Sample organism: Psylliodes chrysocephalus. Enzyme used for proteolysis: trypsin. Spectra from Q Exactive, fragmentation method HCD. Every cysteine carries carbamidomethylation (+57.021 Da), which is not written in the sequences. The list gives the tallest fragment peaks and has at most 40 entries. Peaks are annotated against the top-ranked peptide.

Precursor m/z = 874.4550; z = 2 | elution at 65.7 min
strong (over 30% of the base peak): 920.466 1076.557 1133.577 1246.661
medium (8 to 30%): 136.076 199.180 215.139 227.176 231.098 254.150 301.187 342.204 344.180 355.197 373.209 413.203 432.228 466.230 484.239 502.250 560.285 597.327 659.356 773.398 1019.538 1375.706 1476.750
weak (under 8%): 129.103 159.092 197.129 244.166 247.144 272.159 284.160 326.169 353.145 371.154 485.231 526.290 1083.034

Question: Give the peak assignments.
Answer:
- 129.10: y1-H2O
- 197.13: int(IT-H2O)
- 215.14: int(IT)
- 231.10: int(TE)
- 244.17: y2
- 247.14: int(VF)
- 254.15: b3-H2O
- 272.16: b3
- 284.16: y3-NH3
- 301.19: y3
- 326.17: int(ITE-H2O)
- 344.18: int(ITE)
- 355.20: b4-H2O
- 373.21: b4
- 432.23: y4
- 484.24: b5-H2O
- 502.25: b5
- 560.29: y5
- 597.33: b6-H2O
- 659.36: y6
- 773.40: y7
- 920.47: y8
- 1019.54: y9
- 1076.56: y10
- 1133.58: y11
- 1246.66: y12
- 1375.71: y13
- 1476.75: y14

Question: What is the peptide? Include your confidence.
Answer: ASITELGGVFNVQMGPK
Probability correct: 99%

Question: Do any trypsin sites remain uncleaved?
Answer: None were missed.

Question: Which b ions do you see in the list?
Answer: b3, b4 and b5.

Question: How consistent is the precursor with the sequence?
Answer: Expected m/z 874.4560; deviation -1.1 ppm.